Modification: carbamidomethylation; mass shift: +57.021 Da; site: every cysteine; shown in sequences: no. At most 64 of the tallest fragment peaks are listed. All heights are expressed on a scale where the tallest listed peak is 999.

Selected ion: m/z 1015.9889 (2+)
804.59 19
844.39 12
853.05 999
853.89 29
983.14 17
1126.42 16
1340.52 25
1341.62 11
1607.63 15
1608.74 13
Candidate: YYPPGITLEYETSGGEVR
Match confidence: tentative, 60%
Alternatives: other (tentative, 40%)
Marked peaks:
* 1340.52 = y12
* 853.05 = y16++
* 1341.62 = y12 iso1

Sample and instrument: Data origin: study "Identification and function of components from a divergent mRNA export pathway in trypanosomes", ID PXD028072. The sample is from Trypanosoma cruzi Dm28c. Recorded for this sample: strain: Dm28c; genotype: wild type. Enzyme used for proteolysis: trypsin. Data acquired on LTQ Orbitrap XL ETD. Expect fragment mass errors of up to 0.5 m/z.